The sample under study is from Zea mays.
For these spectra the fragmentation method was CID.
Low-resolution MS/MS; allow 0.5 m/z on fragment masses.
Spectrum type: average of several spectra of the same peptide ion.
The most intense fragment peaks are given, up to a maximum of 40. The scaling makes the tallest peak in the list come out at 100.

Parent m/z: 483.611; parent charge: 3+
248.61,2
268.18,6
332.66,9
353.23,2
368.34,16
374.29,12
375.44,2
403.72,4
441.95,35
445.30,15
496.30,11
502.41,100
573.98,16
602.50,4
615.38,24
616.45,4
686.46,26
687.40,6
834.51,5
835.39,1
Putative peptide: [TMT6plex]-EHAPVALGAAGAR
Est. probability: 99%
Other possibilities: none
Share of listed intensity explained: 91%; Bonds covered: 10 of 12
Matched peaks:
* 248.61 = b2(2+)
* 332.66 = b4(2+)
* 374.29 = y4
* 375.44 = y4 iso1
* 441.95 = y10(2+)
* 445.30 = y5
* 496.30 = b2
* 502.41 = y6
* 573.98 = b10(2+)
* 602.50 = b11(2+)
* 615.38 = y7
* 616.45 = y7 iso1
* 686.46 = y8
* 687.40 = y8 iso1
* 834.51 = b6
* 835.39 = b6 iso1